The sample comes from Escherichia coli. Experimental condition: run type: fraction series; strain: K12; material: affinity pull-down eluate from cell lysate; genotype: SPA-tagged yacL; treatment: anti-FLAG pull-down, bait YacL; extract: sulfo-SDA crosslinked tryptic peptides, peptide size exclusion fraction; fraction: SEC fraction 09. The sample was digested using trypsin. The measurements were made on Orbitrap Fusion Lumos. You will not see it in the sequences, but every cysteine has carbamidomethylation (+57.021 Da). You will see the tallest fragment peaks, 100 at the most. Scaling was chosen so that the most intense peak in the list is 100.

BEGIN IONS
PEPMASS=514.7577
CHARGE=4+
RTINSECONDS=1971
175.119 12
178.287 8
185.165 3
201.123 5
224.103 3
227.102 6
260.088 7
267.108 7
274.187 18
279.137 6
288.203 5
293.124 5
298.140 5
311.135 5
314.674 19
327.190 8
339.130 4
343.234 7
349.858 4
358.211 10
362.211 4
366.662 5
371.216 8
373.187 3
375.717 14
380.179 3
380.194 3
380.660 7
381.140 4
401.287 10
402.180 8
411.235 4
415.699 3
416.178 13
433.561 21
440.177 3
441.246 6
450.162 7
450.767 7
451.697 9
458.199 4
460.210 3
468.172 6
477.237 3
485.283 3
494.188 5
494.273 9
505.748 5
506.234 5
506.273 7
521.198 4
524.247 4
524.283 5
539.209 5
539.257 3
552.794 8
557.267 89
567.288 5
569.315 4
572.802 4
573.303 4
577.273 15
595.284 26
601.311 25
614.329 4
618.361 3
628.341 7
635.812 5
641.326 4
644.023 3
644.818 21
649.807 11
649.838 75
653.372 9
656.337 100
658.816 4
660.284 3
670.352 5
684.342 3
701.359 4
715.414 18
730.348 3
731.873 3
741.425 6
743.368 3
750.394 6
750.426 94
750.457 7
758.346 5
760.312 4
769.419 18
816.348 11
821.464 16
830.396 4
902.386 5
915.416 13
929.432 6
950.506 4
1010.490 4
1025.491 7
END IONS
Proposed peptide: HEIGSAYPGDEVREIEVR (0.99)
Formula: C88H138N26O31 | Precursor mass error: -0.2 ppm | Explained intensity: 24% | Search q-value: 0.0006 | From protein: Cell shape-determining protein MreB (mreB, P0A9X4) | Measured neutral mass: 2055.002 Da
Peak assignments: 175.12 [y1] | 267.11 [b2] | 274.19 [y2] | 380.19 [b3] | 433.56 [y11+++] | 450.77 [y7++] | 506.23 [b5-H2O] | 524.25 [b5] | 567.29 [a6] | 572.80 [y9++] | 573.30 [y9++ 13C] | 577.27 [b6-H2O] | 595.28 [b6] | 601.31 [y10++] | 641.33 [y11-NH3++] | 649.84 [y11++] | 730.35 [a7] | 758.35 [b7] | 830.40 [y15-NH3++]